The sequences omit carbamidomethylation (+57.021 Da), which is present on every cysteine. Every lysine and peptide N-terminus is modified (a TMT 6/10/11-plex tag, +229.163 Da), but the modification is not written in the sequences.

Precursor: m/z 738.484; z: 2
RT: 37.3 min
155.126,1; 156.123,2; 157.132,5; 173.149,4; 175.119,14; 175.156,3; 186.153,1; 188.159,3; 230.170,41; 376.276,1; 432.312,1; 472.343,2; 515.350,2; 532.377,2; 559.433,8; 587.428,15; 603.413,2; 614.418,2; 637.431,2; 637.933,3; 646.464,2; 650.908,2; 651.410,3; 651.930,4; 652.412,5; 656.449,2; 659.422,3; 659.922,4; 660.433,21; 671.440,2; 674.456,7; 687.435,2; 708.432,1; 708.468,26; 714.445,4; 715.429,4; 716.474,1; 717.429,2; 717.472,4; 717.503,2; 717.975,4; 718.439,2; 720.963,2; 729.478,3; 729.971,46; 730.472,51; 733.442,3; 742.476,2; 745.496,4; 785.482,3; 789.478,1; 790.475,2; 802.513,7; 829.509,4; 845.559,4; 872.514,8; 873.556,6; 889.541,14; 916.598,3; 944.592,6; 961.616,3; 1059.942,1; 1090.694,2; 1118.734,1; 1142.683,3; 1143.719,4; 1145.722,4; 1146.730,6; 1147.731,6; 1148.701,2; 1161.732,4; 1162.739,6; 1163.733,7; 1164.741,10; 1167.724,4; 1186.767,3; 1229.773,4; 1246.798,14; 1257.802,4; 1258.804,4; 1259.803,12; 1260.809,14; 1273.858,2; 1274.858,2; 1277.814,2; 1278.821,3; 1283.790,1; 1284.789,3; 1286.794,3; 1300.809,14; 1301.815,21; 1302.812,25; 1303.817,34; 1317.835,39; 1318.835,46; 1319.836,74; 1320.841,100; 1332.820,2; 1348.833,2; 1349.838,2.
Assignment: KSAGAAKR
Confidence: very high, 99%
Not ruled out: nothing close
PTMs: only the fixed ones
Molecular formula: C56[13C]12H121N16[15N]3O16
Theoretical neutral mass: 1474.9552 Da
Explained intensity: 28%
Cleavages seen: 7 of 7
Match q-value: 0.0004
Source protein: Histone H1.4 (H1-4, P10412)
Organism: Homo sapiens
Residues whose order the peaks leave open: none
Annotated peaks: 175.119 y1; 230.170 intact tag; 515.350 y2-NH3; 532.377 y2; 559.433 a1; 587.428 b1; 603.413 y3; 646.464 a2; 656.449 b2-H2O; 674.456 b2; 714.445 y5-NH3; 717.503 a3; 729.478 prec-H2O++; 729.971 prec-NH3++; 730.472 prec-NH3++ isotope; 745.496 b3; 802.513 b4; 845.559 a5; 872.514 y7-NH3; 873.556 b5; 889.541 y7; 916.598 a6; 944.592 b6

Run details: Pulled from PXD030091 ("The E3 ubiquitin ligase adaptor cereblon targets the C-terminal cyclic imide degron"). Species listed for the study: Homo sapiens and Bos taurus. Recorded for this sample: strain: MM.1S; material: cells. The protein sample was treated with trypsin for digestion. Spectra were recorded on Orbitrap Fusion Lumos using HCD fragmentation.